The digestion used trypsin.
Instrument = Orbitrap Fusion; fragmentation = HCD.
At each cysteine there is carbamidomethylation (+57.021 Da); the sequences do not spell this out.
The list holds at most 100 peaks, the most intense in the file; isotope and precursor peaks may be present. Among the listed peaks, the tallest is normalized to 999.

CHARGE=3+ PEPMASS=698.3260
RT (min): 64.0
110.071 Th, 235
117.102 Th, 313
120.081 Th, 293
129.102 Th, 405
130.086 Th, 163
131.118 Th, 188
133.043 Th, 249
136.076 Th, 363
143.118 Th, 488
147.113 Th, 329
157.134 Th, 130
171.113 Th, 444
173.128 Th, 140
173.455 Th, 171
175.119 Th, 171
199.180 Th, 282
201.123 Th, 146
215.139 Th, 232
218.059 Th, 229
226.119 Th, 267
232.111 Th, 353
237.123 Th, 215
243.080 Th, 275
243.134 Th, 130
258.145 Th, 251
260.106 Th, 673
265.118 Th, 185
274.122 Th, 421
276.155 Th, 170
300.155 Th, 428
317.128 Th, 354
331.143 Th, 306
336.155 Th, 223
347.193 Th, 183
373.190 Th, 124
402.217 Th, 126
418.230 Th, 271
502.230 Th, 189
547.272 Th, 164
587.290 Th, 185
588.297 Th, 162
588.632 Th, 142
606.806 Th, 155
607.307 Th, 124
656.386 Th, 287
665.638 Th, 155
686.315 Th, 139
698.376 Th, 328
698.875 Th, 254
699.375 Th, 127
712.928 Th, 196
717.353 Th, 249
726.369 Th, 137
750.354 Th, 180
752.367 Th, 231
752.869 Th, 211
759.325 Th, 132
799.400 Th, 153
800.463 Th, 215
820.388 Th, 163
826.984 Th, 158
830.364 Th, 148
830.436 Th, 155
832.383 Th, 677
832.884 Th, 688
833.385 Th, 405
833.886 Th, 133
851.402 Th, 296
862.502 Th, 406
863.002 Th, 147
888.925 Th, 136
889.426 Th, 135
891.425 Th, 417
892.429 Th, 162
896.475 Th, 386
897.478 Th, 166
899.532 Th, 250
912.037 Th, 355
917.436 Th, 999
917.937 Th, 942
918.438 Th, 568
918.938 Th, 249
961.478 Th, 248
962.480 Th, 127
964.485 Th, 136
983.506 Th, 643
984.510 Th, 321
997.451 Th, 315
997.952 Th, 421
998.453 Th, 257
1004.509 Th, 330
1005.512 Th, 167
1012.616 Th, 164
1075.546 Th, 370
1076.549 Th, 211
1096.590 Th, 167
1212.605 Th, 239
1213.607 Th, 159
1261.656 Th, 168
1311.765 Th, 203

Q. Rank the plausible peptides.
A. VCGICGYAHAIACIEAAEK (prob. 0.99)

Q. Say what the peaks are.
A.
110.071 H immonium
129.102 y1-H2O
130.086 y1-NH3
133.043 C(cam) immonium
136.076 Y immonium
147.113 y1
232.111 a2
258.145 y2-H2O
260.106 b2
276.155 y2
317.128 b3
331.143 internal-CGI
347.193 y3
418.230 y4
547.272 y5
606.806 y11^2
607.307 y11^2 iso1
752.367 y14^2
752.869 y14^2 iso1
820.388 y7
832.383 y15^2
832.884 y15^2 iso1
833.385 y15^2 iso2
833.886 y15^2 iso3
888.925 y16^2
889.426 y16^2 iso1
891.425 y8
892.429 y8 iso1
917.436 y17^2
917.937 y17^2 iso1
918.438 y17^2 iso2
918.938 y17^2 iso3
997.451 y18^2
997.952 y18^2 iso1
998.453 y18^2 iso2
1004.509 y9
1005.512 y9 iso1
1075.546 y10
1076.549 y10 iso1
1212.605 y11
1213.607 y11 iso1

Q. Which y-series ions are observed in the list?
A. y1, y2, y3, y4, y5, y7, y8, y9, y10, y11, y14, y15, y16, y17 and y18.

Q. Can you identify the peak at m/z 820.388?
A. That peak, m/z 820.388, is y7: the last 7 residues (CIEAAEK), charge 1+.